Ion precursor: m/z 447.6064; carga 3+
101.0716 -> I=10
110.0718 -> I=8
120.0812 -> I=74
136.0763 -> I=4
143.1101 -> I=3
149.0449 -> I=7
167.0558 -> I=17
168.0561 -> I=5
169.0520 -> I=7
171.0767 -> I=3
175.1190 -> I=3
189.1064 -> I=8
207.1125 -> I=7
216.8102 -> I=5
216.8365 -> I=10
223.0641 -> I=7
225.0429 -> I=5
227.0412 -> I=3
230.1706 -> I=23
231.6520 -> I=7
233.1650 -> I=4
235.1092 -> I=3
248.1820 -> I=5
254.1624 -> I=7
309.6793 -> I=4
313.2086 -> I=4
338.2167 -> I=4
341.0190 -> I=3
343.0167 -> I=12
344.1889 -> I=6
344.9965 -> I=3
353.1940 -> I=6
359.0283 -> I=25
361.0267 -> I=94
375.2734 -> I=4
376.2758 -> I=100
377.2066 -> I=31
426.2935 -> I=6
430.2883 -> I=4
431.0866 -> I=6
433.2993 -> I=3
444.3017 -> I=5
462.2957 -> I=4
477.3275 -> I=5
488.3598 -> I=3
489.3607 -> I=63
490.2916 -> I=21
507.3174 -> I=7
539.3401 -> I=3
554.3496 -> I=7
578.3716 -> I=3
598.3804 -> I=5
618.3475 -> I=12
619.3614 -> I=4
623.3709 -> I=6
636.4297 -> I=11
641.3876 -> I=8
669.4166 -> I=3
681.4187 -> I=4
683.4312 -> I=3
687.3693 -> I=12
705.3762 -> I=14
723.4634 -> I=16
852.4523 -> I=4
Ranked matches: {"[TMT6plex]-M[Oxidation]LQSFIK[TMT6plex]": "99%"}
Mods: a TMT 6/10/11-plex tag on the N-terminus, oxidation on M1 and a TMT 6/10/11-plex tag on K7
Chemical formula: C56[13C]8H107N11[15N]2O15S
Monoisotopic mass: 1339.7939 Da
Explained intensity: 55%
Neutral mass: 1339.797 Da
Order taken from the database: none
Peak identities:
101.07 imm Q
120.08 imm F
207.11 int SF-CO
230.17 whole tag
235.11 int SF
376.28 y1+
377.21 b1+
426.29 b2-CH4SO+
462.30 a2+
489.36 y2+
490.29 b2+
554.35 b3-CH4SO+
618.35 b3+
636.43 y3+
641.39 b4-CH4SO+
687.37 b4-H2O+
705.38 b4+
723.46 y4+
852.45 b5+

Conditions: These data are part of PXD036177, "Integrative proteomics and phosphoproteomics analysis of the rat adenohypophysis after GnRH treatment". Sample origin: Rattus norvegicus. Experimental condition: material: adenohypophysis; multiplexed conditions: negative control and GnRH (gonadorelin) treated. Peptides were produced with trypsin as the protease. The instrument in this experiment was Q Exactive HF; ions were fragmented by HCD.